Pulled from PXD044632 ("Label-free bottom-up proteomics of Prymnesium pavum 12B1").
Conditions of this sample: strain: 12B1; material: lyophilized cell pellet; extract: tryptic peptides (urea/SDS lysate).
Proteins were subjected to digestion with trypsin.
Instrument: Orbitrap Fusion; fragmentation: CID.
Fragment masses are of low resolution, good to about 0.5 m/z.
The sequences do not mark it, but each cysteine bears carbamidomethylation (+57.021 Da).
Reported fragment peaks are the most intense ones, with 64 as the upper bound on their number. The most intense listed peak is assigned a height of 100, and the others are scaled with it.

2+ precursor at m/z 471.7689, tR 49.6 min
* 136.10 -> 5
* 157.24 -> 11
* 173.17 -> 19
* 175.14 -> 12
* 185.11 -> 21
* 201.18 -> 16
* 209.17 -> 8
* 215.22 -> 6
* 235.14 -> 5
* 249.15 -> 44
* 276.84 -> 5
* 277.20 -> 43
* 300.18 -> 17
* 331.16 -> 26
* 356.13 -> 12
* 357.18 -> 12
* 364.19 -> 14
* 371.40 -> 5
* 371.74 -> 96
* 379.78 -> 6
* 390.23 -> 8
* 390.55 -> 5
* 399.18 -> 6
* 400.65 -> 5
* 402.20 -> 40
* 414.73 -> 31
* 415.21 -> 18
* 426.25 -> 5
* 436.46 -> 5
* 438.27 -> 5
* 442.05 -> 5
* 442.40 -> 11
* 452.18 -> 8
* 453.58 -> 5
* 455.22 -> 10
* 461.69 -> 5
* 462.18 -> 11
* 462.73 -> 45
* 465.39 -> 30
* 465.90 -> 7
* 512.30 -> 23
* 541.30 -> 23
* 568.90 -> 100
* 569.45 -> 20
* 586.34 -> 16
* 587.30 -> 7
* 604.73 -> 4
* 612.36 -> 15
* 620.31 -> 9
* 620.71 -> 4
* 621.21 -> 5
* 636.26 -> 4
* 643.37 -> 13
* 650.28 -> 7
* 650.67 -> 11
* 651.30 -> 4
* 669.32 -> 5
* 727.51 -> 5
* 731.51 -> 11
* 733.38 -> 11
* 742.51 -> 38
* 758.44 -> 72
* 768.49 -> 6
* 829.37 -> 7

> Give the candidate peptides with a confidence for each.
  LADGLAAGVR 99%

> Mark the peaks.
y1 = 175.14; y3 = 331.16; y4 = 402.20; y6 = 586.34; y7 = 643.37; y8 = 758.44; y8²⁺ = 379.78; y9 = 829.37; y9²⁺ = 415.21; b2 = 185.11; b3 = 300.18; b4 = 357.18; b6 = 541.30; b7 = 612.36; b8 = 669.32; b9 = 768.49; y5-H2O = 455.22; b5-H2O = 452.18; parent-H2O²⁺ = 462.73; y6 isotope = 587.30

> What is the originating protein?
ATP-dependent RNA helicase (AB1Y20_010494, A0AB34IRK3), residues 192 to 201.

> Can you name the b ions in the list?
b2, b3, b4, b6, b7, b8 and b9.